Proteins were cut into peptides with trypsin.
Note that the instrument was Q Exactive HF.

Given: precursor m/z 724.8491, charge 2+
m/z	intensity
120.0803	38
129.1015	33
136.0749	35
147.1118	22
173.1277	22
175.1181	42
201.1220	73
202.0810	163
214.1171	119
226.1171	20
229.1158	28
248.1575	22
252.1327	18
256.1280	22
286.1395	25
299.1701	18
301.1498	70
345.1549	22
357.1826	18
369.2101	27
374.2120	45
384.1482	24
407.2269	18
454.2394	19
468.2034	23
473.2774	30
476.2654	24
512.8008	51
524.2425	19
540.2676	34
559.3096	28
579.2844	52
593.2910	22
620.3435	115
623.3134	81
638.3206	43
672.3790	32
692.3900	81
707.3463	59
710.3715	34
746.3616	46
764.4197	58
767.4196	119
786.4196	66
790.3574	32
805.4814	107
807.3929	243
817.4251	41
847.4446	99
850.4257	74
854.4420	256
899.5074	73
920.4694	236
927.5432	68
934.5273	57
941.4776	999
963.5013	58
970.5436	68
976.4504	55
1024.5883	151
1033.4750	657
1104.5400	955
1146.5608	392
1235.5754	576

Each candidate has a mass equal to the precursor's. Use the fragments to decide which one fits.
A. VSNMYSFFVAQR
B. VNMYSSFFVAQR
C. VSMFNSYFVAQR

Option: B; peptide: VNMYSSFFVAQR. b and y ions with a match: 7 for A, 11 for B and 4 for C.

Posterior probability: 99%
Peak annotations: 120.0803: immonium F, 136.0749: immonium Y, 175.1181: y1+, 214.1171: b2+, 299.1701: int. VAQ, 345.1549: b3+, 357.1826: y3-NH3+, 374.2120: y3+, 473.2774: y4+, 620.3435: y5+, 767.4196: y6+, 854.4420: y7+, 941.4776: y8+, 1104.5400: y9+, 1235.5754: y10+